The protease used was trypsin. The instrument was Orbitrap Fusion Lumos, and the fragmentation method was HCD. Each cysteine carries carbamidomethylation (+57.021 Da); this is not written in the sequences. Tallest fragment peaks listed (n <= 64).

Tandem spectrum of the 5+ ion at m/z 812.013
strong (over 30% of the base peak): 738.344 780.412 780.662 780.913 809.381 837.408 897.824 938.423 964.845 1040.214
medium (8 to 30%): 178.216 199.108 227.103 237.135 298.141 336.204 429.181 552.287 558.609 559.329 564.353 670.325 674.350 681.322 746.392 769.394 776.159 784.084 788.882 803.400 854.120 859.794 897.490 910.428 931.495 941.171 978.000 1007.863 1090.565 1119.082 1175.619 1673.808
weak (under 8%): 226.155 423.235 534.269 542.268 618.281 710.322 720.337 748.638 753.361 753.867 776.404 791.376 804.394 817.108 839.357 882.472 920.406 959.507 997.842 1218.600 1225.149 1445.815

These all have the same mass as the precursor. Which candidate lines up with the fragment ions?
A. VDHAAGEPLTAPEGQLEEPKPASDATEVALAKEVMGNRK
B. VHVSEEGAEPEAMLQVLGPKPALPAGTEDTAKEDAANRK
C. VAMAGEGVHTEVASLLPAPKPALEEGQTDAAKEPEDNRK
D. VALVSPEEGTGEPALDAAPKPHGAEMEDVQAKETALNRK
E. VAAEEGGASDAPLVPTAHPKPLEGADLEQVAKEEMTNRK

B, peptide VHVSEEGAEPEAMLQVLGPKPALPAGTEDTAKEDAANRK. Matched b and y ions: 0 for A, 31 for B, 1 for C, 1 for D and 3 for E.

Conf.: high
Peaks accounted for:
internal EP-CO 199.108
internal PK 226.155
internal EP 227.103
b2 237.135
internal AEP 298.141
b3 336.204
b4 423.235
internal PEAM 429.181
b5-H2O 534.269
internal PEAML 542.268
y16^3 558.609
y5 559.329
b12^2 618.281
internal PEAMLQ 670.325
b6 681.322
b7-H2O 720.337
b7 738.344
y22^3 746.392
y14^2 753.361
y14^2 M+1 753.867
y23^3 784.084
y15^2 788.882
b8-H2O 791.376
y7 803.400
b8 809.381
y24^3 817.108
y16^2 837.408
y25^3 859.794
y26^3 897.490
y26^3 M+1 897.824
a9 910.428
b9-H2O 920.406
y8 931.495
b9 938.423
y27^3 941.171
y28^3 964.845
y19^2 978.000
y29^3 1007.863
y30^3 1040.214
y21^2 1090.565
y22^2 1119.082
y23^2 1175.619
y11 1218.600
y24^2 1225.149
y16 1673.808